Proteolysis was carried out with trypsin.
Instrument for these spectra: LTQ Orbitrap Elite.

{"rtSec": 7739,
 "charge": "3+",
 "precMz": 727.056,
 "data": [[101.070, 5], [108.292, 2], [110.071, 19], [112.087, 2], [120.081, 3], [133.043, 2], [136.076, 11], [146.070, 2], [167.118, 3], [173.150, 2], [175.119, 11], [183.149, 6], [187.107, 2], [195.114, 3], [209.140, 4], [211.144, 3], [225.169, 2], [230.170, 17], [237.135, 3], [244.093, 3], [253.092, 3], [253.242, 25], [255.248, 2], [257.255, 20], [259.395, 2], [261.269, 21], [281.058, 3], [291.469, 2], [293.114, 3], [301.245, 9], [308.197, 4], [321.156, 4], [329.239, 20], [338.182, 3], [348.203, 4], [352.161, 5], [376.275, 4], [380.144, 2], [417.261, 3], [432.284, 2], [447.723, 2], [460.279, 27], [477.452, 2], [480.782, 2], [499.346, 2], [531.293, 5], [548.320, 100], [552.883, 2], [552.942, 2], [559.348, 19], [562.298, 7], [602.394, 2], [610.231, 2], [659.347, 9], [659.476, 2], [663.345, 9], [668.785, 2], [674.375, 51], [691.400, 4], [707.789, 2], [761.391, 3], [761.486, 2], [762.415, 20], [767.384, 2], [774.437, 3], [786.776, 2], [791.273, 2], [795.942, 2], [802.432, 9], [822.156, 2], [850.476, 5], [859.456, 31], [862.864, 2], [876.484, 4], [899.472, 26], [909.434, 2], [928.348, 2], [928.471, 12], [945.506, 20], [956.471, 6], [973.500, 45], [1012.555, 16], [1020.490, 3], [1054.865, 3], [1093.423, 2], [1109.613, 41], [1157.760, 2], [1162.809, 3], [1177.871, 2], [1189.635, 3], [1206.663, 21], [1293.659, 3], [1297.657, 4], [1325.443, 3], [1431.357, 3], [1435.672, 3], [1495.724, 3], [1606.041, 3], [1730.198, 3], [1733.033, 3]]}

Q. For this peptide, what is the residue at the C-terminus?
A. Arginine (R).

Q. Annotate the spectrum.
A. y1 175.12, y2 338.18, y4 548.32, y5 663.35, y6 762.42, y7 899.47, y8 1012.56, y9 1109.61, y10 1206.66, b1 329.24, b2 460.28, b3 559.35, b4 674.38, b5 802.43, b6 859.46, b7 973.50, y2-17 321.16, y4-17 531.29, y10-17 1189.64, b7-17 956.47, a1 301.25, a2 432.28, a5 774.44, a7 945.51, int PP-28 167.12, int PL-28 183.15, int PP 195.11, int HV-28 209.14, int PL 211.14, int HV 237.14, int DQ 244.09, int PPL 308.20, int PLH 348.20, int HVD 352.16, int PLHVD 562.30, int PPLHVD 659.35, Imm-Q 101.07, Imm-H 110.07, Imm-R-17 112.09, Imm-Y 136.08, tag ion 230.17

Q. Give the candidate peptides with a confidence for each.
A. (+229.16)-VMVDQGNPPLHVDPIYR (0.99)

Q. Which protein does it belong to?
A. Uncharacterized protein (MGAL_10B055846, A0A8B6FNK9), residues 90 to 106.

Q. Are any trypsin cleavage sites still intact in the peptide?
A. No, none.

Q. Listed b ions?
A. b1, b2, b3, b4, b5, b6 and b7.